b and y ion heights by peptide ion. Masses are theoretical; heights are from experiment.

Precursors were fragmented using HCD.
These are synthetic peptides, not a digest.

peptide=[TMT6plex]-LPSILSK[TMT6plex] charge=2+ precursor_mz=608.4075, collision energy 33
343.254 ... 999 b1
376.276 ... 70 y1
437.284 ... 150 y6++
440.307 ... 20 b2
463.308 ... 160 y2
527.339 ... 60 b3
576.392 ... 190 y3
640.423 ... 70 b4
689.476 ... 40 y4
753.507 ... 30 b5
776.508 ... 50 y5
840.539 ... 10 b6
873.561 ... 909 y6

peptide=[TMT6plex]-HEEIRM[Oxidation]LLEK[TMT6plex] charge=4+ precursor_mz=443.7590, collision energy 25
184.118 ... 60 b1++
248.639 ... 60 b2++
253.163 ... 10 y2++
298.838 ... 10 b5+++
309.705 ... 10 y3++
313.161 ... 90 b3++
347.850 ... 240 b6+++
367.229 ... 150 b1
376.276 ... 549 y1
385.544 ... 500 b7+++
439.765 ... 120 y5++
447.753 ... 20 b5++
466.253 ... 60 b9+++
496.272 ... 20 b2
505.318 ... 999 y2
517.815 ... 40 y6++
521.271 ... 170 b6++
574.357 ... 80 y7++
577.813 ... 899 b7++
618.402 ... 70 y3
625.314 ... 40 b3
634.355 ... 240 b8++
638.878 ... 60 y8++
703.400 ... 40 y9++

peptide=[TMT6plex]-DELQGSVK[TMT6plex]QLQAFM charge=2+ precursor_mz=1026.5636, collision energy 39
150.058 ... 30 y1
297.127 ... 70 y2
345.197 ... 729 b1
474.240 ... 999 b2
587.324 ... 470 b3
658.385 ... 619 b8++
715.382 ... 400 b4
722.414 ... 919 b9++
772.404 ... 210 b5
778.956 ... 420 b10++
842.985 ... 609 b11++
859.436 ... 380 b6
878.504 ... 160 b12++
952.038 ... 30 b13++
958.504 ... 190 b7
1094.623 ... 90 y7
1315.762 ... 40 b8
1337.745 ... 30 y10
1443.821 ... 30 b9

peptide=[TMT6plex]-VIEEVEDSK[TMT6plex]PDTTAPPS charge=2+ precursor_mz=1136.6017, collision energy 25
203.103 ... 30 y2
300.155 ... 669 y3
329.239 ... 40 b1
371.193 ... 30 y4
442.323 ... 30 b2
571.365 ... 30 b3
573.288 ... 10 y6
700.408 ... 30 b4
744.422 ... 50 b9++
785.368 ... 70 y8
799.476 ... 40 b5
850.461 ... 270 b11++
900.985 ... 30 b12++
928.519 ... 30 b6
951.509 ... 140 b13++
987.028 ... 999 b14++
1035.554 ... 120 b15++
1043.546 ... 100 b7
1084.080 ... 10 b16++
1130.578 ... 10 b8
1229.657 ... 50 y10
1487.836 ... 30 b9
1973.048 ... 20 b14

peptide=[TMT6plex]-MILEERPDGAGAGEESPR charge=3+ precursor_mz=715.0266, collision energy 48
175.119 ... 708 y1
272.172 ... 582 y2
359.204 ... 443 y3
361.211 ... 999 b1
474.295 ... 847 b2
488.246 ... 266 y4
501.286 ... 63 b6++
587.379 ... 480 b3
607.326 ... 152 b8++
617.289 ... 38 y5
635.837 ... 38 b9++
671.355 ... 63 b10++
674.310 ... 101 y6
699.866 ... 89 b11++
716.421 ... 329 b4
745.348 ... 63 y7
763.895 ... 51 b13++
828.417 ... 38 b14++
845.464 ... 114 b5
873.406 ... 38 y9
930.428 ... 468 y10
1045.454 ... 63 y11
1142.507 ... 101 y12

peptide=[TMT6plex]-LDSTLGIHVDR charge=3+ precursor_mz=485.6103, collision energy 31
175.119 ... 480 y1
263.640 ... 969 y4++
290.146 ... 150 y2
320.182 ... 150 y5++
348.693 ... 170 y6++
389.214 ... 500 y3
405.235 ... 60 y7++
458.281 ... 260 b2
526.273 ... 999 y4
533.808 ... 60 b8++
545.313 ... 200 b3
639.357 ... 170 y5
646.361 ... 809 b4
696.379 ... 669 y6
759.445 ... 100 b5
816.466 ... 909 b6
929.551 ... 230 b7

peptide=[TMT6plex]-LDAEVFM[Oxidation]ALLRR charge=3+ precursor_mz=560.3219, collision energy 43
175.119 ... 539 y1
222.656 ... 20 y3++
279.198 ... 40 y4++
314.716 ... 110 y5++
331.220 ... 30 y2
343.254 ... 90 b1
388.234 ... 10 y6++
444.304 ... 60 y3
458.281 ... 370 b2
511.302 ... 20 y8++
529.318 ... 350 b3
557.388 ... 40 y4
628.425 ... 60 y5
658.361 ... 999 b4
757.429 ... 400 b5
904.498 ... 70 b6

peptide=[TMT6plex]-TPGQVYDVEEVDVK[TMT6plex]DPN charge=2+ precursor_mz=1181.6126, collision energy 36
230.114 ... 70 y2
331.218 ... 999 b1
345.140 ... 20 y3
485.292 ... 100 b3
613.351 ... 430 b4
702.398 ... 220 y4
712.419 ... 250 b5
801.467 ... 270 y5
875.482 ... 90 b6
916.494 ... 150 y6
990.509 ... 360 b7
1009.546 ... 100 b14++
1015.562 ... 80 y7
1067.059 ... 529 b15++
1089.578 ... 70 b8
1144.605 ... 110 y8
1218.620 ... 80 b9
1273.647 ... 50 y9
1347.663 ... 50 b10
1372.716 ... 60 y10
1446.731 ... 20 b11
1487.743 ... 30 y11
1561.758 ... 40 b12

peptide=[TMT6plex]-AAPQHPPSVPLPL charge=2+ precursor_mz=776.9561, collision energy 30
229.155 ... 690 y2
301.207 ... 71 b1
372.244 ... 95 b2
416.237 ... 71 b6++
439.292 ... 119 y4
508.280 ... 71 b8++
557.814 ... 476 b9++
591.338 ... 143 y11++
597.356 ... 119 b4
606.340 ... 71 b10++
662.882 ... 999 b11++
722.445 ... 48 y7
734.415 ... 738 b5
819.497 ... 380 y8
1015.552 ... 48 b8
1114.621 ... 262 b9
1324.757 ... 95 b11

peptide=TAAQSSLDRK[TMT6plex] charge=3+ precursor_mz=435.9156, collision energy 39
173.092 ... 330 b2
244.129 ... 30 b3
266.692 ... 310 y2++
324.206 ... 30 y3++
376.276 ... 90 y1
380.748 ... 30 y4++
424.264 ... 80 y5++
467.780 ... 400 y6++
531.809 ... 310 y7++
567.327 ... 999 y8++
602.846 ... 240 y9++
934.552 ... 20 y6

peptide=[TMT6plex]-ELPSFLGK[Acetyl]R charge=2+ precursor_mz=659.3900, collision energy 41
175.119 ... 450 y1
345.224 ... 30 y2
359.213 ... 999 b1
402.246 ... 60 y3
472.297 ... 400 b2
515.330 ... 30 y4
569.350 ... 30 b3
656.382 ... 130 b4
662.398 ... 40 y5
749.430 ... 30 y6
803.450 ... 110 b5
846.483 ... 190 y7
916.534 ... 20 b6
959.567 ... 60 y8
973.556 ... 20 b7

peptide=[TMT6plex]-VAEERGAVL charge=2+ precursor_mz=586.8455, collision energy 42
132.102 ... 170 y1
231.170 ... 420 y2
329.239 ... 809 b1
400.276 ... 559 b2
407.735 ... 569 b5++
436.245 ... 200 b6++
471.764 ... 330 b7++
515.330 ... 430 y5
521.298 ... 180 b8++
529.318 ... 999 b3
644.373 ... 759 y6
658.361 ... 519 b4
773.415 ... 120 y7
844.452 ... 619 y8
942.521 ... 40 b7

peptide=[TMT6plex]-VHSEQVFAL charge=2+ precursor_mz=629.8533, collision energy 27
132.102 ... 10 y1
203.139 ... 50 y2
329.239 ... 10 b1
341.690 ... 10 b4++
350.207 ... 60 y3
405.719 ... 609 b5++
455.253 ... 999 b6++
466.298 ... 20 b2
528.787 ... 400 b7++
564.306 ... 240 b8++
682.372 ... 20 b4
810.431 ... 40 b5
909.499 ... 70 b6
1056.568 ... 20 b7

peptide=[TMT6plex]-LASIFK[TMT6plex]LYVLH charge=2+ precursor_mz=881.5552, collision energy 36
156.077 ... 410 y1
269.161 ... 190 y2
343.254 ... 200 b1
368.229 ... 50 y3
414.291 ... 120 b2
501.323 ... 130 b3
531.293 ... 30 y4
559.871 ... 200 b6++
614.407 ... 100 b4
616.413 ... 370 b7++
697.944 ... 999 b8++
747.478 ... 919 b9++
761.476 ... 60 b5
804.020 ... 470 b10++
1001.635 ... 20 y6
1118.734 ... 80 b6
1148.703 ... 40 y7
1231.818 ... 80 b7
1348.819 ... 40 y9
1394.881 ... 90 b8
1419.856 ... 40 y10
1493.950 ... 60 b9